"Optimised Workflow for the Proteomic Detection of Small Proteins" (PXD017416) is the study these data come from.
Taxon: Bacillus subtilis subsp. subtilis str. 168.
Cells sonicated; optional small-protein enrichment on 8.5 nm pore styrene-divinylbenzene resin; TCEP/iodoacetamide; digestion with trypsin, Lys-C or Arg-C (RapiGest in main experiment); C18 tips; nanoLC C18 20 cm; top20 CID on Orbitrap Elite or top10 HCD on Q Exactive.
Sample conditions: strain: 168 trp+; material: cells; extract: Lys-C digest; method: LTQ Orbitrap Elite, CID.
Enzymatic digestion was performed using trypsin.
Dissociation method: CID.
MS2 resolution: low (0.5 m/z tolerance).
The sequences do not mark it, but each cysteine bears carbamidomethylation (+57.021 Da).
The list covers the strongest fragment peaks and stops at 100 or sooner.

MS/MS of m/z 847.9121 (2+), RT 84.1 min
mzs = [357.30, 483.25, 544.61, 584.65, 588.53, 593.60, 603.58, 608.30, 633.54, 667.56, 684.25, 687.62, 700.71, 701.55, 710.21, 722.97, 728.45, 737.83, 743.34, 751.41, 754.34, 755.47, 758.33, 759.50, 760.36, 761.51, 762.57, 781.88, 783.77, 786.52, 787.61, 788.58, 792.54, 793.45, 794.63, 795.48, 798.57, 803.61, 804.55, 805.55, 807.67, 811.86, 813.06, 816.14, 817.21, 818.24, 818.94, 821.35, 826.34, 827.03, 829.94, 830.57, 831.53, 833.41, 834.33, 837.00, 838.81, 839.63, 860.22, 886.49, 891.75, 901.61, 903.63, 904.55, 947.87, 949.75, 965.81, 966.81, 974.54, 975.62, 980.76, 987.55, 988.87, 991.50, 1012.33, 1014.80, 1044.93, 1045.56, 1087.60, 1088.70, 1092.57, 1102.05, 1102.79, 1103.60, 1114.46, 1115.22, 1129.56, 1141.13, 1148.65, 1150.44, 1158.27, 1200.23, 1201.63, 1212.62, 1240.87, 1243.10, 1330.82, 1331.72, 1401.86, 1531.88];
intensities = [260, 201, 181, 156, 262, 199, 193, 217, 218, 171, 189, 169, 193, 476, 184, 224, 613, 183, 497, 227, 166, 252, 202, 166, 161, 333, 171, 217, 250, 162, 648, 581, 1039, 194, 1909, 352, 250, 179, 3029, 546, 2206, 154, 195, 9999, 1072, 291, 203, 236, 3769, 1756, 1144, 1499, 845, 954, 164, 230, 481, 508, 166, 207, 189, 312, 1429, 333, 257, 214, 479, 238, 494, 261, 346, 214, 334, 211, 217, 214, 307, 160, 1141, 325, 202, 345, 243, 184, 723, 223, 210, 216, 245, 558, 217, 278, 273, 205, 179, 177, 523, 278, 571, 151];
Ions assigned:
  608.30 y5
  792.54 y7 +AI
  1212.62 y11
  701.55 b6
  788.58 b7 +S
  903.63 b8 +D
  974.54 b9 +A
  1087.60 b10 +I
  1330.82 b12 +NE
  1401.86 b13 +A
  886.49 b8-NH3
  793.45 y7 isotope
  904.55 b8 isotope
  975.62 b9 isotope
  1088.70 b10 isotope
  1331.72 b12 isotope
Interpretation: [Carbamyl]-ARVISMSDAINEAM[Oxidation]K
Estimated confidence: speculative, 30%
Next best: nothing close
Neutral mass: 1693.810 Da